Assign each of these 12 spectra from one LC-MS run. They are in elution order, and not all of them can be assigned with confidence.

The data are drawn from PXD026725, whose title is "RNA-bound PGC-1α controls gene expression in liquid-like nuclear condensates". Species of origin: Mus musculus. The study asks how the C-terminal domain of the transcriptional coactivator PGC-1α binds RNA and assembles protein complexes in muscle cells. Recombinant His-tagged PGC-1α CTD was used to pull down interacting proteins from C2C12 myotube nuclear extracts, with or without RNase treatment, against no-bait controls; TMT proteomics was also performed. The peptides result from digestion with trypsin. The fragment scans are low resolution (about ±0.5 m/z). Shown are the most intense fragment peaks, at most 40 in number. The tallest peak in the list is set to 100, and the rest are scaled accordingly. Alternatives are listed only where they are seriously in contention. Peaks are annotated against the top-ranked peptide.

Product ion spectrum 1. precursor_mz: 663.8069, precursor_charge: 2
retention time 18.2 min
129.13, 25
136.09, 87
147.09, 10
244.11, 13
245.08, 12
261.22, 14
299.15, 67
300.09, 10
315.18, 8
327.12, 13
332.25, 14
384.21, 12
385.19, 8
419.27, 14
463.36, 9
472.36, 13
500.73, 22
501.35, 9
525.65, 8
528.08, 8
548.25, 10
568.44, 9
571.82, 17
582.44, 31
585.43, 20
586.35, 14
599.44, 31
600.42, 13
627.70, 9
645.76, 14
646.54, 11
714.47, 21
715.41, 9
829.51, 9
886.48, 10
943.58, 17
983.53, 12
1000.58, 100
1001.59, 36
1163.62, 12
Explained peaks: {"147.09": "y1", "244.11": "y2", "315.18": "y3", "585.43": "y6", "714.47": "y7", "829.51": "y8", "886.48": "y9", "943.58": "y10", "472.36": "y10++", "1000.58": "y11", "500.73": "y11++", "1163.62": "y12", "582.44": "y12++", "327.12": "b2", "384.21": "b3", "129.13": "y1-H2O", "568.44": "y6-NH3", "463.36": "y10-H2O++", "983.53": "y11-NH3", "299.15": "a2", "715.41": "y7 13C", "1001.59": "y11 13C"}
Peptide candidates:
- YYGGGN[+0.9840]EGGRAPK, 95%

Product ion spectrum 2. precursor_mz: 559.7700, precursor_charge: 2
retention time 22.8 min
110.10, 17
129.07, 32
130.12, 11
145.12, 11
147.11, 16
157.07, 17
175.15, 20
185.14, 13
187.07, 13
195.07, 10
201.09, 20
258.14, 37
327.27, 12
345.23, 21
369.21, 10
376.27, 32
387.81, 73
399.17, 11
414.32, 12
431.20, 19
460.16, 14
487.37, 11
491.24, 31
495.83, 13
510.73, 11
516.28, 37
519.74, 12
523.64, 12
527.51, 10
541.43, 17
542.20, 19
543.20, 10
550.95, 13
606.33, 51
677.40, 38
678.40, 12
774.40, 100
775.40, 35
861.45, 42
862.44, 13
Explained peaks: {"147.11": "y1", "376.27": "y4", "491.24": "y5", "606.33": "y6", "677.40": "y7", "774.40": "y8", "387.81": "y8++", "861.45": "y9", "431.20": "y9++", "516.28": "y11++", "145.12": "b2", "258.14": "b3", "345.23": "b4", "129.07": "y1-H2O", "201.09": "y2-NH3", "327.27": "b4-H2O", "414.32": "a5", "550.95": "parent-H2O++", "678.40": "y7 13C", "775.40": "y8 13C", "862.44": "y9 13C"}
Peptide candidates:
- SGLSPAN[+0.9840]DTGAK, 98%

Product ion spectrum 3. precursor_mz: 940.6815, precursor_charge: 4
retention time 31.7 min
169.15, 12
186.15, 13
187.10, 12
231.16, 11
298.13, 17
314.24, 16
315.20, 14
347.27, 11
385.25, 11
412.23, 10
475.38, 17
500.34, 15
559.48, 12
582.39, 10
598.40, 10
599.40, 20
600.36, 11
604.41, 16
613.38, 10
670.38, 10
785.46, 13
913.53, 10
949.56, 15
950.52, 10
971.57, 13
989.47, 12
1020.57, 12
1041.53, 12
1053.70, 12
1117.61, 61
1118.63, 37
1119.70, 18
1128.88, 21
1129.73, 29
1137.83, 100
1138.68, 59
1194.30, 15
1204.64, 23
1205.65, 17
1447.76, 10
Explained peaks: {"347.27": "y3", "475.38": "y4", "604.41": "y5", "949.56": "y8", "1020.57": "y9", "1117.61": "y10", "559.48": "y10++", "1204.64": "y11", "989.47": "y18++", "1137.83": "y21++", "186.15": "b2", "314.24": "b3", "385.25": "b4", "500.34": "b5", "599.40": "b6", "670.38": "b7", "785.46": "b8", "913.53": "b9", "1041.53": "b10", "169.15": "b2-NH3", "582.39": "b6-NH3", "950.52": "y8 13C", "1118.63": "y10 13C", "1205.65": "y11 13C"}
Peptide candidates:
- GKQADVADQQTTELPAEN[+0.9840]GETENQSPASEEEKEAK, 55%
- GKQADVADQQTTELPAENGETEN[+0.9840]QSPASEEEKEAK, 25%
- anything else, 20%
Same sequence; the site is what is uncertain.

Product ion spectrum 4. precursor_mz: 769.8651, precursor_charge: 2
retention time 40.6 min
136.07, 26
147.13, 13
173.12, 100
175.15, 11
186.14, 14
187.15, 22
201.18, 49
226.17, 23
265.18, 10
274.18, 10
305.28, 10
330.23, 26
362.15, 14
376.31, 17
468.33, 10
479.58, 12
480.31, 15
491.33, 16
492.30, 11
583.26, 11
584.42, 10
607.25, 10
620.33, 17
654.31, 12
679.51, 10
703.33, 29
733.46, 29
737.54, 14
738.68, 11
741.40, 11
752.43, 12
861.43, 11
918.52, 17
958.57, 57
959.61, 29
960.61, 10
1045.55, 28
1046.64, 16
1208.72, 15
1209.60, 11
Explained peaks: {"147.13": "y1", "305.28": "y3", "376.31": "y4", "491.33": "y5", "620.33": "y6", "733.46": "y7", "480.31": "y9++", "1209.60": "y11", "201.18": "b2", "330.23": "b3", "173.12": "a2", "136.07": "immonium Y"}
Peptide candidates:
- SIEYSPQ[+0.9840]LEDASAK, 50%
- SIEYSPQLEDASAK picked at isotope +1, 5%
- anything else, 45%
The extra dalton could be deamidation or an isotope peak.

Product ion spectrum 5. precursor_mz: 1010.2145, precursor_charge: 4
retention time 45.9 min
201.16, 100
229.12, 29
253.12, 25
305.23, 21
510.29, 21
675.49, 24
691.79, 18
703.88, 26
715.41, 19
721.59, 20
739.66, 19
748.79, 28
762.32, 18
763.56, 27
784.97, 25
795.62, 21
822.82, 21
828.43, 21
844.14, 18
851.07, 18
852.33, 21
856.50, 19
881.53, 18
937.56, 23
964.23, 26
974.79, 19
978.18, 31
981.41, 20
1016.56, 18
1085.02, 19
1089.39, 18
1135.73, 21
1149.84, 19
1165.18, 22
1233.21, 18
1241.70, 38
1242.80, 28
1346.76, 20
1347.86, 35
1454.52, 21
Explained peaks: {"305.23": "y3", "763.56": "y14++", "856.50": "y16++", "1085.02": "y21++", "1149.84": "y22++", "1241.70": "y24++", "828.43": "y24+++", "1346.76": "y26++", "1454.52": "y28++", "229.12": "b2", "201.16": "a2"}
Peptide candidates:
- DIAGSGDGTQEVSKPLPSEGSLAEADHTAHEEMEANATGK picked at isotope +1, 90%

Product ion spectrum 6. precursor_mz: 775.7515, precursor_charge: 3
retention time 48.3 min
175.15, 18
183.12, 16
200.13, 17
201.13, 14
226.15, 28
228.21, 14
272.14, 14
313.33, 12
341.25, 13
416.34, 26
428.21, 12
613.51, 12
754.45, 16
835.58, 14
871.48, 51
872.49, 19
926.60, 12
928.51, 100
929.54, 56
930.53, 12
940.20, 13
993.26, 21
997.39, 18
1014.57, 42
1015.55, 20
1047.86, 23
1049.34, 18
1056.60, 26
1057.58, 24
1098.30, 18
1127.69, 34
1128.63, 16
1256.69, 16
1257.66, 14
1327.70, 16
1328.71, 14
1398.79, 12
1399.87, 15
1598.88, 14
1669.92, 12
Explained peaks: {"175.15": "y1", "416.34": "y3", "871.48": "y7", "928.51": "y8", "1056.60": "y9", "1127.69": "y10", "1256.69": "y11", "1327.70": "y12", "1398.79": "y13", "1598.88": "y15", "1669.92": "y16", "835.58": "y16++", "1049.34": "y21++", "228.21": "b2", "341.25": "b3", "428.21": "b4", "926.60": "b10", "940.20": "y19-H2O++", "200.13": "a2", "313.33": "a3", "872.49": "y7 13C", "929.54": "y8 13C", "1128.63": "y10 13C", "1257.66": "y11 13C", "1328.71": "y12 13C"}
Peptide candidates:
- KVLSGAVAAEAAEAKGPGWDLQR picked at isotope +1, 99%

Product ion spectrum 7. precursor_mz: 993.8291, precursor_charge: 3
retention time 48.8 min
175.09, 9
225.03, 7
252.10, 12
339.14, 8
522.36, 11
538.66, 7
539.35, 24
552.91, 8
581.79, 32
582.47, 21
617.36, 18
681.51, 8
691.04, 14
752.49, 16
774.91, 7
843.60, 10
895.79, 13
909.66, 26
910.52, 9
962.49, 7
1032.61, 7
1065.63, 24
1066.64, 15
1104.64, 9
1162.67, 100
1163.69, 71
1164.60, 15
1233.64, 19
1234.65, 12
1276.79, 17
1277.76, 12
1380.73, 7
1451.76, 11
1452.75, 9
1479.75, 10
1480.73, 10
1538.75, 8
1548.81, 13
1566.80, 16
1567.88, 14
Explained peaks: {"175.09": "y1", "539.35": "y5", "681.51": "y7", "752.49": "y8", "1065.63": "y11", "1162.67": "y12", "581.79": "y12++", "1276.79": "y13", "1104.64": "b12", "552.91": "b12++", "1233.64": "b13", "617.36": "b13++", "1380.73": "b14", "691.04": "b14++", "1479.75": "b15", "1566.80": "b16", "909.66": "b18++", "522.36": "y5-NH3", "1548.81": "b16-H2O", "774.91": "b16-H2O++", "843.60": "b17-H2O++", "1451.76": "a15", "1066.64": "y11 13C", "1163.69": "y12 13C", "1234.65": "b13 13C", "1277.76": "y13 13C", "1480.73": "b15 13C", "1567.88": "b16 13C"}
Peptide candidates:
- VSAGR[+14.0157]GSMSSGLEFVSHNPPSEAAAPPVAR, 35%
- anything else, 65%

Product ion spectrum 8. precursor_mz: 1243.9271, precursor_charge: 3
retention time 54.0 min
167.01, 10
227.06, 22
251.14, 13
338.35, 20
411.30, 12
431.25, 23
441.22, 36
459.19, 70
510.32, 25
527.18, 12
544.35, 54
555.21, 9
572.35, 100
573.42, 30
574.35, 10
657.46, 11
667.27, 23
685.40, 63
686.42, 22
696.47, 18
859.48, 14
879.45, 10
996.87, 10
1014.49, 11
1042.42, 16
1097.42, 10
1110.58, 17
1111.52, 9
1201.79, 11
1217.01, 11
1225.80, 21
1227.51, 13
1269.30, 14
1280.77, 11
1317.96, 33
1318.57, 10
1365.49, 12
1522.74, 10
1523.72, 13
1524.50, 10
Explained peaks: {"510.32": "y4", "696.47": "y6", "859.48": "y7", "1110.58": "y10", "1280.77": "y12", "1225.80": "y23++", "1269.30": "y24++", "1317.96": "y25++", "1522.74": "y29++", "459.19": "b4", "572.35": "b5", "685.40": "b6", "441.22": "b4-H2O", "431.25": "a4", "544.35": "a5", "657.46": "a6", "573.42": "b5 13C", "686.42": "b6 13C", "1111.52": "y10 13C"}
Peptide candidates:
- SFSHLLPSPEPSPEGSYVGQHSQGLGGHYADSYLK picked at isotope +1, 90%

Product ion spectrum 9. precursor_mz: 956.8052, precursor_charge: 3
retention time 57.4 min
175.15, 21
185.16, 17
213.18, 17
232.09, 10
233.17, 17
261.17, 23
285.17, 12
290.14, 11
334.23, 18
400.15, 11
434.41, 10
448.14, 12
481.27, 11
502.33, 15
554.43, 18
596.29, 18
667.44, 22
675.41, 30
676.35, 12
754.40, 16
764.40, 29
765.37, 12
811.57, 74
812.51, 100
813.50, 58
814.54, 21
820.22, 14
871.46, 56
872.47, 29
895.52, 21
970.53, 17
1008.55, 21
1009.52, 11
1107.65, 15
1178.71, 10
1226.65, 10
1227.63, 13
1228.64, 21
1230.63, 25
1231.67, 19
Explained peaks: {"675.41": "y6", "871.46": "y8", "970.53": "y9", "1230.63": "y11", "895.52": "b8", "1008.55": "b9", "1107.65": "b10", "554.43": "b10++", "1178.71": "b11", "820.22": "b15++", "185.16": "b2-H2O", "764.40": "b7-H2O", "175.15": "a2", "676.35": "y6 13C", "872.47": "y8 13C", "1009.52": "b9 13C", "1231.67": "y11 13C"}
Peptide candidates:
- TTQAN[+0.9840]KHIIVAC[+57.0215]EGNPYVPVHFDASV, 75%
- TTQ[+0.9840]ANKHIIVAC[+57.0215]EGNPYVPVHFDASV, 10%
Same sequence; the site is what is uncertain.

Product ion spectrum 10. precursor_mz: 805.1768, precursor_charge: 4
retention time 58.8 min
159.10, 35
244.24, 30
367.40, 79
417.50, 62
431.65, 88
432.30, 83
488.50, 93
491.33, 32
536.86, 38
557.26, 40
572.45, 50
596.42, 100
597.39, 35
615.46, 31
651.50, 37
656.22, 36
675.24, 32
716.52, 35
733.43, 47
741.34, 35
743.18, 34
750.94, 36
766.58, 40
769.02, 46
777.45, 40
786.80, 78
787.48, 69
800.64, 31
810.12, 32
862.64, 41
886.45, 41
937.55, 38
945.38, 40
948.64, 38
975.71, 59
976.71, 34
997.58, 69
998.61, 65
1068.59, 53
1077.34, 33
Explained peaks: {"417.50": "y4", "787.48": "y7", "997.58": "y9", "1068.59": "y10", "596.42": "b5", "733.43": "b6", "367.40": "b6++", "862.64": "b7", "975.71": "b8", "488.50": "b8++", "536.86": "b9++", "572.45": "b10++", "766.58": "b13++", "810.12": "b14++", "937.55": "b17++", "159.10": "immonium W", "597.39": "b5 13C", "976.71": "b8 13C"}
Peptide candidates:
- RTPLQHELPAWSDSPSAFKAPLLQEAQAK picked at isotope +1, 99%

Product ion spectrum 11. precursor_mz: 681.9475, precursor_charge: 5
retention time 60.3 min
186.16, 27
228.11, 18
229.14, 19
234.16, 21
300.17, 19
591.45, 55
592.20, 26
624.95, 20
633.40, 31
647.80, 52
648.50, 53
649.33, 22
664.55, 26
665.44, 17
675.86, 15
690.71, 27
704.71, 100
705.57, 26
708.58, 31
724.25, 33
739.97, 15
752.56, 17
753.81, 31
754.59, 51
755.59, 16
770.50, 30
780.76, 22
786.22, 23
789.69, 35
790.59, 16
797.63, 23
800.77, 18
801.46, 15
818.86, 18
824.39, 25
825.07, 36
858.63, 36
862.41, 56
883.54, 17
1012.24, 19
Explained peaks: {"234.16": "y2", "633.40": "y6", "770.50": "y7", "883.54": "y8", "708.58": "y13++", "858.63": "y16++", "186.16": "b2", "591.45": "b12++", "647.80": "b13++", "789.69": "b16++", "229.14": "a3 or b5++", "704.71": "b14++ or y20+++", "780.76": "b16-H2O++ or y22+++"}
Peptide candidates:
- GKAEAADLRPGDIIVAIN[+0.9840]GQSAENMLHAEAQSK, 65%
- GKAEAADLRPGDIIVAINGQSAEN[+0.9840]MLHAEAQSK, 15%
- anything else, 20%
Same sequence; the site is what is uncertain.

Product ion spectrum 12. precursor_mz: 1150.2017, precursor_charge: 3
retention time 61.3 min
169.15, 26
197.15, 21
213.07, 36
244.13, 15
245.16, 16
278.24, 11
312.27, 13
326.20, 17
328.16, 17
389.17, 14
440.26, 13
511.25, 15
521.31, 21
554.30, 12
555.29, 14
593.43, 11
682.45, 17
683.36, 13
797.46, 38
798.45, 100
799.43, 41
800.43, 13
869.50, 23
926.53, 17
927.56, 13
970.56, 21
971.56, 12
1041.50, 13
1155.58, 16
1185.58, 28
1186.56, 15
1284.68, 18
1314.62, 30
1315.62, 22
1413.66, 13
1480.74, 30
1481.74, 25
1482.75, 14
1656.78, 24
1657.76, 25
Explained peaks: {"278.24": "y2", "554.30": "y4", "798.45": "y6", "869.50": "y7", "970.56": "y8", "1041.50": "y9", "521.31": "y9++", "1155.58": "y10", "1284.68": "y11", "1480.74": "y13", "244.13": "b4++", "682.45": "b6", "797.46": "b7", "926.53": "b8", "1185.58": "b11", "593.43": "b11++", "1314.62": "b12", "1413.66": "b13", "1656.78": "b15", "389.17": "y3-H2O", "555.29": "a5", "799.43": "y6 13C", "971.56": "y8 13C", "1186.56": "b11 13C", "1315.62": "b12 13C", "1657.76": "b15 13C"}
Peptide candidates:
- LERSPVDESGDEVQDPDVPVENATAPFFEMK picked at isotope +1, 99%